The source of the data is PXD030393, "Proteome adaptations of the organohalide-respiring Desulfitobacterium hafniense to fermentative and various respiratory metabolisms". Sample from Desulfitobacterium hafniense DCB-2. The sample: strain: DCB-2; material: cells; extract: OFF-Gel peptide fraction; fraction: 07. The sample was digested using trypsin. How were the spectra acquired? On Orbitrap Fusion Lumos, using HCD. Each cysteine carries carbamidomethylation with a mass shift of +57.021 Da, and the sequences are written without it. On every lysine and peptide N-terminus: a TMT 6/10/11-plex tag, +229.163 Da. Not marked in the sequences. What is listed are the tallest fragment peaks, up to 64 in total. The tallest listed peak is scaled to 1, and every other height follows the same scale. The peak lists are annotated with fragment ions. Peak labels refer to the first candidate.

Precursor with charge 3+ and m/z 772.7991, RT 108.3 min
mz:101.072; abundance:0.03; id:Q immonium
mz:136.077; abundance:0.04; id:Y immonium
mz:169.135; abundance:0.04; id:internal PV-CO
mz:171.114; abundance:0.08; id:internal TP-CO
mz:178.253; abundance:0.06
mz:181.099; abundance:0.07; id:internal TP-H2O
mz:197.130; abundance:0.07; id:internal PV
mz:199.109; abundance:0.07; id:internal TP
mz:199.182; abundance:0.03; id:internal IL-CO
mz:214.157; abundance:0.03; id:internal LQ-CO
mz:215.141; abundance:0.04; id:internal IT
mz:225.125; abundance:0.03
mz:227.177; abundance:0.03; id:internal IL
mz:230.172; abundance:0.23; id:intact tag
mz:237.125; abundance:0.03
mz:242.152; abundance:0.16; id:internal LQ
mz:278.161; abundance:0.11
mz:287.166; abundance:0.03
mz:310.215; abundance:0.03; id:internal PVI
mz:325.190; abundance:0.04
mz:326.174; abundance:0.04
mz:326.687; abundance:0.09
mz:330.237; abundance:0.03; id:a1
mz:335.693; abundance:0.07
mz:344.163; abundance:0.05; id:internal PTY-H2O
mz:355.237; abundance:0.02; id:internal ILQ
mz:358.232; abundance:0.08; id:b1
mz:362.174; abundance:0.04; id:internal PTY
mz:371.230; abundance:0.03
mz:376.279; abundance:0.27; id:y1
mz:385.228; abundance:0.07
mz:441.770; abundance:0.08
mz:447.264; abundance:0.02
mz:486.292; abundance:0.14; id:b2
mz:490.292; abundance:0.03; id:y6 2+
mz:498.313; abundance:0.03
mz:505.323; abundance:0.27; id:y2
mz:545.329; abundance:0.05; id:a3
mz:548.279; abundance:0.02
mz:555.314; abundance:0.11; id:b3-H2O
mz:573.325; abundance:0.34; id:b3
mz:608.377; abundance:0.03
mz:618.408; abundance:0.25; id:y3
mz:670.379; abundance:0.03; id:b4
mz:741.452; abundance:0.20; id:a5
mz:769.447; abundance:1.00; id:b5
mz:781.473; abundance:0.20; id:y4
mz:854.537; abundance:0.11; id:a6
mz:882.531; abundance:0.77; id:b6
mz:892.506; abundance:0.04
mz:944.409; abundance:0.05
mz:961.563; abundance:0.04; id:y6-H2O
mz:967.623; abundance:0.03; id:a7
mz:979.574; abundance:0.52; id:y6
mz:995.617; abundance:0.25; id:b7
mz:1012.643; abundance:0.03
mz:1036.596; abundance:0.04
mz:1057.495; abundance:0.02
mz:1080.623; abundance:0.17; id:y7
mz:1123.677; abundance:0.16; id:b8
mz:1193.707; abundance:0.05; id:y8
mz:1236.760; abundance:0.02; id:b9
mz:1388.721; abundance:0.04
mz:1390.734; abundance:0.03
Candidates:
- QQSPVILQITPTYLEK, 99%
PTMs: only the fixed ones; Chemical formula: C101[13C]8H180N22[15N]2O30; Error: +10.7 ppm; Share of listed intensity explained: 86%; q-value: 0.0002; Protein match: Ketose-bisphosphate aldolase (Dhaf_2625, B8FVE2); Position in protein: 40-55; Precursor neutral mass: 2315.375 Da; Residues whose order the peaks leave open: P11-T12